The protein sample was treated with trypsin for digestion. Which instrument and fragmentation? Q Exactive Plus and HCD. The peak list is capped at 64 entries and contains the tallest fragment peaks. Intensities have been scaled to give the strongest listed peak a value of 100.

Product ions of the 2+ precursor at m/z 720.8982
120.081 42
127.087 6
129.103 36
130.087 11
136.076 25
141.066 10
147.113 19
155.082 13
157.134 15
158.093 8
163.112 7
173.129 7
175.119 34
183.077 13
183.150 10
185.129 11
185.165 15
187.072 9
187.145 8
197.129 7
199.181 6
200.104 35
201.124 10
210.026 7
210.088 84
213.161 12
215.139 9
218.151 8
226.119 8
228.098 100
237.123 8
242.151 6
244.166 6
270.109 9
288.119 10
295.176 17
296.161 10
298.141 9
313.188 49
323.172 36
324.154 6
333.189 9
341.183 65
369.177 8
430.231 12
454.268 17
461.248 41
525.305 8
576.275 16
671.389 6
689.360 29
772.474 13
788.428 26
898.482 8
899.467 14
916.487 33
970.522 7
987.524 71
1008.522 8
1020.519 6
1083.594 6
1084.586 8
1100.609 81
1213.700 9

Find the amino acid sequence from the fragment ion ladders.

From precursor m/z 720.8982 and charge 2+, the neutral mass comes to 1439.782 Da.

Take water plus a proton (19.018) as the start and read the y series from the C-terminus:
y1 175.119: +156.101 = R
y3 333.189: +158.070 = a gap (could be A + S, or G + T, in either order)
y4 461.248: +128.059 = Q
y5 576.275: +115.027 = D
y6 689.360: +113.085 = L/I
y7 788.428: +99.068 = V
y8 916.487: +128.059 = Q
y9 987.524: +71.037 = A
y10 1100.609: +113.085 = L/I
y11 1213.700: +113.091 = L/I
Beyond the last y ion, up to the whole peptide (MH+): 227.09 = a gap of unknown composition

The b series is read from the N-terminus and starts from a proton (1.007):
b1 141.066: +140.059 = N with the terminal +26.02
b2 228.098: +87.032 = S
b3 341.183: +113.085 = L/I
b4 454.268: +113.085 = L/I
b5 525.305: +71.037 = A

Together the steps give [Delta:H(2)C(2)]-NSLLAQVLDQ<158.070>R, with each open stretch written as its mass. Each L may be isoleucine.

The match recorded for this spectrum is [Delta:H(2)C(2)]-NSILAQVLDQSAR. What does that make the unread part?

The gap of 158.070 is SA, calculated 158.069.
Its calculated mass is 1439.773 Da, and the precursor gives 1439.782.

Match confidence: fairly high
Annotated peaks:
| m/z | ion |
|---|---|
| 175.12 | y1 |
| 333.19 | y3 |
| 461.25 | y4 |
| 576.28 | y5 |
| 689.36 | y6 |
| 788.43 | y7 |
| 916.49 | y8 |
| 987.52 | y9 |
| 1100.61 | y10 |
| 1213.70 | y11 |
| 141.07 | b1 |
| 228.10 | b2 |
| 341.18 | b3 |
| 454.27 | b4 |
| 525.31 | b5 |
| 158.09 | y1-NH3 |
| 898.48 | y8-H2O |
| 899.47 | y8-NH3 |
| 210.09 | b2-H2O |
| 323.17 | b3-H2O |
| 324.15 | b3-NH3 |
| 200.10 | a2 |
| 313.19 | a3 |
| 157.13 | LA-CO internal |
| 173.13 | SI-CO internal |
| 185.13 | LA internal |
| 185.17 | VL-CO internal |
| 201.12 | SI internal |
| 213.16 | VL internal |